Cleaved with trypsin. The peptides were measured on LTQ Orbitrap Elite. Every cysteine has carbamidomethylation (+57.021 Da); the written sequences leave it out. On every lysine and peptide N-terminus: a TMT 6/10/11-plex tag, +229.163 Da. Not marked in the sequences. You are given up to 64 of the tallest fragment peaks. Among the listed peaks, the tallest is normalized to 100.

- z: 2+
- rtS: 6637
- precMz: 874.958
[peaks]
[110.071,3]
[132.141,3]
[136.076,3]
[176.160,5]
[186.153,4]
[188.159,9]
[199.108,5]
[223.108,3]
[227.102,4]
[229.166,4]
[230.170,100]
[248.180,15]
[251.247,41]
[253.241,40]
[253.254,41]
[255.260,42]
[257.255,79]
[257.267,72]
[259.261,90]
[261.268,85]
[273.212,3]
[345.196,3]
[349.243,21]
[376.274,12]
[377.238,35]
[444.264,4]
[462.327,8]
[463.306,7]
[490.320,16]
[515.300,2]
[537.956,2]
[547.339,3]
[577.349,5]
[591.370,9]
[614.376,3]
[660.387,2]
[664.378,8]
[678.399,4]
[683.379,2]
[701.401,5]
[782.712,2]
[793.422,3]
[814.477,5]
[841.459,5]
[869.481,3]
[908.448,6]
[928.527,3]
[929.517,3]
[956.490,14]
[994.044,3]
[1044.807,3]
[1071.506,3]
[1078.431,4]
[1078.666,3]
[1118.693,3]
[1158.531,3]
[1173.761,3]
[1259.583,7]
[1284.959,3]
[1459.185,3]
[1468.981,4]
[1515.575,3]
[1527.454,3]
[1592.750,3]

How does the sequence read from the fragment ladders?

With m/z 874.958 and charge 2+, the precursor has a neutral mass of 1747.901 Da.

Stepping through the y ions from the C-terminus, beginning from water plus a proton (19.018):
y1 376.274: +357.256 = K(+229.16)
y2 463.306: +87.032 = S
y3 577.349: +114.043 = N
y4 664.378: +87.029 = S
y5 793.422: +129.044 = E
y6 908.448: +115.026 = D
y7 1071.506: +163.058 = Y
y8 1158.531: +87.025 = S
y9 1259.583: +101.052 = T
Subtract the last y ion from the whole peptide (MH+): 489.33 = a gap that could be F + L/I, after taking off the terminal +229.16

b series, read from the N-terminus, beginning at a proton (1.007):
b1 377.238: +376.231 = F with the terminal +229.16
b2 490.320: +113.082 = L/I
b3 591.370: +101.050 = T
b4 678.399: +87.029 = S
b5 841.459: +163.060 = Y
b6 956.490: +115.031 = D

Matched peptide: FITSYDESNSK. Calculated mass: 1747.903 Da. These steps cannot tell L from I.

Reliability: confident, 99%
Peak identities: 136.08: Y immonium | 230.17: tag ion | 349.24: a1 | 376.27: y1 | 377.24: b1 | 462.33: a2 | 463.31: y2 | 490.32: b2 | 577.35: y3 | 591.37: b3 | 660.39: b4-H2O | 664.38: y4 | 678.40: b4 | 793.42: y5 | 841.46: b5 | 908.45: y6 | 956.49: b6 | 1071.51: y7 | 1158.53: y8 | 1259.58: y9